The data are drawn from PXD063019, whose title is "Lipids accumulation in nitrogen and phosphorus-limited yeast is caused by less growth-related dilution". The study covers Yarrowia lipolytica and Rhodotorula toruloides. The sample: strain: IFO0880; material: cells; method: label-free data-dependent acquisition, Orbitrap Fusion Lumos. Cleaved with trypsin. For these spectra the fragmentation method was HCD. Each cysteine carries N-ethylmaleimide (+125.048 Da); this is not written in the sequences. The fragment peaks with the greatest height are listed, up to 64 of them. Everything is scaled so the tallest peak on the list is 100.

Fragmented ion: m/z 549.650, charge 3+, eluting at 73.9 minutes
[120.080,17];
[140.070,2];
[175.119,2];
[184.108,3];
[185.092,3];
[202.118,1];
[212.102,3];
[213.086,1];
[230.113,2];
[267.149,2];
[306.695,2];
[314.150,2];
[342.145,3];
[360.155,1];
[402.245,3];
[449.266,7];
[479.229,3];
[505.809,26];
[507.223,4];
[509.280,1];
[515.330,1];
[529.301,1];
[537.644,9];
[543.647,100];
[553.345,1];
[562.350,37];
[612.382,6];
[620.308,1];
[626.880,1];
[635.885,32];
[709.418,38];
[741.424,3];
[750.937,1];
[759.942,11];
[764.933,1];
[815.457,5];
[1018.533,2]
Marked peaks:
120.08  immonium F
175.12  y1
202.12  a2
212.10  b2-H2O
213.09  b2-NH3
230.11  b2
306.70  y5²⁺
360.16  b3-NH3
402.25  y3
449.27  y7²⁺
505.81  y8²⁺
507.22  b4-NH3
509.28  b8-H2O²⁺
515.33  y4
543.65  precursor-H2O³⁺
553.35  y9-H2O²⁺
562.35  y9²⁺
612.38  y5
620.31  b5-NH3
626.88  y10-H2O²⁺
635.89  y10²⁺
709.42  y11²⁺
741.42  y6
750.94  y12-H2O²⁺
759.94  y12²⁺
1018.53  b8-NH3
Putative peptide: QTFFLLREPIQVR
Conf.: secure, 99%
Alternative assignments: none found
PTMs: none; Calculated monoisotopic mass: 1645.9304 Da; Explained intensity: 90%; Bonds covered: 11 of 12; Measured neutral mass: 1645.928 Da; Residues whose order the peaks leave open: Q11-V12